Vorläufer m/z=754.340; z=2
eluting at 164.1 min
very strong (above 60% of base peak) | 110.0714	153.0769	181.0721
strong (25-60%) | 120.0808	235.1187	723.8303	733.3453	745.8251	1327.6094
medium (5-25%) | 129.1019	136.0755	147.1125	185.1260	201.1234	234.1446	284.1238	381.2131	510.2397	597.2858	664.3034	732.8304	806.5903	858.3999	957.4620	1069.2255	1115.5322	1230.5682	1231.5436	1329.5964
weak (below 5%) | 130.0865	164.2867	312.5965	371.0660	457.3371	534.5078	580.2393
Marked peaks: imm. H = 110.0714, imm. F = 120.0808, y1-H2O = 129.1019, y1-NH3 = 130.0865, y1 = 147.1125, a1 = 153.0769, b1 = 181.0721, y2 = 234.1446, int(PDA) = 284.1238, y3 = 381.2131, y5 = 597.2858, y12(2+) = 664.3034, parent-NH3(2+) = 745.8251, y7 = 858.3999, y8 = 957.4620, y10 = 1115.5322, y11 = 1230.5682, y12 = 1327.6094
Proposed peptide: (carb)-HPDASVNFSEFSK
Assignment confidence: 90%
Other possibilities: none close
Mods: carbamylation on the N-terminus | Theoretical neutral mass: 1506.6739 Da | Matched intensity: 72% | Bond coverage: 9 of 12 | Source protein: High mobility group protein B1 (HMGB1, P09429) | Protein positions: 31-43 | Taxon: Homo sapiens | Neutral mass: 1506.665 Da

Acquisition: Sample: Homo sapiens. Sample conditions: material: formalin-fixed paraffin-embedded tumor tissue; clinical group: diffuse large B-cell lymphoma; mixed: patient tumor and super-SILAC cell line standard; extract: tryptic peptides, strong anion exchange fractionation. The peptides result from digestion with trypsin. The data were collected using HCD fragmentation.